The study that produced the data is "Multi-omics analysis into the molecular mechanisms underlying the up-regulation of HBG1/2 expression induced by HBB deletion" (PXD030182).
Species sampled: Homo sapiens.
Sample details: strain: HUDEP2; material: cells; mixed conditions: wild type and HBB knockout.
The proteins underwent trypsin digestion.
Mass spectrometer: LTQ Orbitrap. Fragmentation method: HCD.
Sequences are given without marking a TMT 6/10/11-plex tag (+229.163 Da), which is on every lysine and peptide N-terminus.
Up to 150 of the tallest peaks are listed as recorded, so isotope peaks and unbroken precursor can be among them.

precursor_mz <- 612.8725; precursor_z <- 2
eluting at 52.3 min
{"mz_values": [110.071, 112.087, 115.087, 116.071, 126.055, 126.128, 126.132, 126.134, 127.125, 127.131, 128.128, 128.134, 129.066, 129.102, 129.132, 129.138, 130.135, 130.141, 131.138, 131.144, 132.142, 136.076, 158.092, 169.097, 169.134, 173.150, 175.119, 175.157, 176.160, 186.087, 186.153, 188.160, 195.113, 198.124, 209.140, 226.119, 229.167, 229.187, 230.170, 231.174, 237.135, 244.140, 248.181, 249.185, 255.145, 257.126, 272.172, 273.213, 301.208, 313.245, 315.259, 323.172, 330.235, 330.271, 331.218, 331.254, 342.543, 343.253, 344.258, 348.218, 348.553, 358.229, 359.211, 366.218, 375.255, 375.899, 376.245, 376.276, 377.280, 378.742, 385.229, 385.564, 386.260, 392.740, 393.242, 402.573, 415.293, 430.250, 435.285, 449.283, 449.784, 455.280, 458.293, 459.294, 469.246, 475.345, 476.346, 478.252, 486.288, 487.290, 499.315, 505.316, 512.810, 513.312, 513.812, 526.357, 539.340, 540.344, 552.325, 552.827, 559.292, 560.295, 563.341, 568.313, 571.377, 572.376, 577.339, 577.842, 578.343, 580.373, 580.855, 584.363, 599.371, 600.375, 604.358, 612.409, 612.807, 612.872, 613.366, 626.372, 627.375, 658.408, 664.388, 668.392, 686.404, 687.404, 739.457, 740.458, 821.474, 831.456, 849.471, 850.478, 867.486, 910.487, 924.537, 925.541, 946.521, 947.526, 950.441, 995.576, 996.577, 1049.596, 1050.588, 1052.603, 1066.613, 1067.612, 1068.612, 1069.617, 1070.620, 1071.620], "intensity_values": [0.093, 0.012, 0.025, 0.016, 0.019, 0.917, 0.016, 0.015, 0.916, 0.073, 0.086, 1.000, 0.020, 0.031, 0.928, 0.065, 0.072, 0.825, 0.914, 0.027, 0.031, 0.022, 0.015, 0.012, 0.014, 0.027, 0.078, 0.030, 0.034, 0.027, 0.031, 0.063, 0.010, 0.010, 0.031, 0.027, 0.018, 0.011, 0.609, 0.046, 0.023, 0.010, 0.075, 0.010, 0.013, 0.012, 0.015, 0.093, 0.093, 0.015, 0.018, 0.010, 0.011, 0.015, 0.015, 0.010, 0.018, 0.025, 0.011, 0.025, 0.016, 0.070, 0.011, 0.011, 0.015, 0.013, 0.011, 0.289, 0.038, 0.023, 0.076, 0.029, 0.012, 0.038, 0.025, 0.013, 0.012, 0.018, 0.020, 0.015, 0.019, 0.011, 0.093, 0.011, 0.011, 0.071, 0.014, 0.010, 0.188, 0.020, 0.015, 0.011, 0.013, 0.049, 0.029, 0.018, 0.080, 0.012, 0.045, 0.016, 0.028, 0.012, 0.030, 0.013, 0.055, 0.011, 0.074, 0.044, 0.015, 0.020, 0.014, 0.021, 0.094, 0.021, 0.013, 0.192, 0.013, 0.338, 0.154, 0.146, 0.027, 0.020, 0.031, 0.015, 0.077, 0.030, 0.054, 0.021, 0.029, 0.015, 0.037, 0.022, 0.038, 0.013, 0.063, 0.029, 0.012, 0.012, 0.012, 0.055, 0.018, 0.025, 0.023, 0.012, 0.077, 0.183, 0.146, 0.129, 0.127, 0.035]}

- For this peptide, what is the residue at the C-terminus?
  Lysine (K).

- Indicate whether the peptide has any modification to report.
  None.

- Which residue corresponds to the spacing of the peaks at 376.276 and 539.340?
  The peaks are 163.064 apart, matching tyrosine (Y) with residue mass 163.063.

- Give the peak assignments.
  376.276 → y1 +K
539.340 → y2 +Y
626.372 → y3 +S
739.457 → y4 +L
924.537 → y6 +GQ
301.208 → b1 +A
358.229 → b2 +G
486.288 → b3 +Q
599.371 → b4 +L
686.404 → b5 +S
849.471 → b6 +Y
668.392 → b5-H2O
831.456 → b6-H2O
273.213 → a1
330.235 → a2
458.293 → a3
571.377 → a4
658.408 → a5
821.474 → a6
604.358 → p-NH3++
612.872 → p++
136.076 → Imm-Y
230.170 → cleaved tag
126.128 → reporter ion
126.132 → reporter ion
126.134 → reporter ion
127.125 → reporter ion
127.131 → reporter ion
128.128 → reporter ion
128.134 → reporter ion
129.132 → reporter ion
129.138 → reporter ion
130.135 → reporter ion
130.141 → reporter ion
131.138 → reporter ion
131.144 → reporter ion
132.142 → reporter ion isotope
231.174 → cleaved tag isotope
377.280 → y1 isotope
459.294 → a3 isotope
487.290 → b3 isotope
540.344 → y2 isotope
572.376 → a4 isotope
600.375 → b4 isotope
627.375 → y3 isotope
687.404 → b5 isotope
740.458 → y4 isotope
850.478 → b6 isotope
925.541 → y6 isotope

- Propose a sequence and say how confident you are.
  AGQLSYK (confidence 99%)

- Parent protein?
  Anaphase-promoting complex subunit 1 (ANAPC1, Q9H1A4), residues 1703 to 1709.

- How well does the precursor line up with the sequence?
  Since the calculated m/z is 612.8713, the error works out to +2.0 ppm.

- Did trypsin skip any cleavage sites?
  Count: 0.